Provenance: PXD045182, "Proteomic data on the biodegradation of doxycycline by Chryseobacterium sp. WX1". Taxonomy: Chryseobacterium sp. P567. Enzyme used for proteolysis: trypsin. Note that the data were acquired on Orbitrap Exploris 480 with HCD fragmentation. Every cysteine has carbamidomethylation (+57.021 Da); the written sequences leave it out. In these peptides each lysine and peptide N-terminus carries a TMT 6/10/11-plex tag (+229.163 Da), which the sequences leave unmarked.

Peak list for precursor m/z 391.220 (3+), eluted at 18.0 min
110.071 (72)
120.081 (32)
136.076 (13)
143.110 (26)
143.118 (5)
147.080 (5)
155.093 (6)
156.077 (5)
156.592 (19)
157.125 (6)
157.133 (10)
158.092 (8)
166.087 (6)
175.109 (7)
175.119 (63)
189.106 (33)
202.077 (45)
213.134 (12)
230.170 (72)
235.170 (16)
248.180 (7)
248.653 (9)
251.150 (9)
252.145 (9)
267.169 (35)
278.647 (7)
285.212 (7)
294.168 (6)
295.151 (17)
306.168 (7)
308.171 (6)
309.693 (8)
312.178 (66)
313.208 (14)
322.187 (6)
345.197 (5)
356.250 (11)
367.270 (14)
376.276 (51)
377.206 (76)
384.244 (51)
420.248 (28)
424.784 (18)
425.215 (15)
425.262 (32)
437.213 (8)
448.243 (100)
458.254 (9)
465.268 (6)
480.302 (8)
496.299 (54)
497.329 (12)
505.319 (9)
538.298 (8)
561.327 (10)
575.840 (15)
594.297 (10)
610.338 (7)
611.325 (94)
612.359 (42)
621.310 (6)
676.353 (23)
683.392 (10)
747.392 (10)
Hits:
1. M[+15.9949]AIDALHR | high
Modified residues: oxidation on M1
Calculated mass: 1170.6382 Da
Intensity explained: 65%
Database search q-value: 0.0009
Termini: one end was not made by the enzyme
Order not shown by the fragments: none
Assignments: 110.071 imm. H, 156.592 y2(2+), 158.092 y1-17, 175.119 y1, 213.134 y3(2+), 230.170 whole tag, 248.653 y4(2+), 251.150 int(LH), 294.168 y2-18, 295.151 y2-17, 306.168 y5(2+), 312.178 y2, 322.187 int(ALH), 377.206 b1, 384.244 b2-64, 420.248 a2, 425.262 y3, 437.213 int(DALH), 448.243 b2, 496.299 y4, 497.329 b3-64, 561.327 b3, 594.297 y5-17, 611.325 y5, 612.359 b4-64, 676.353 b4, 683.392 b5-64, 747.392 b5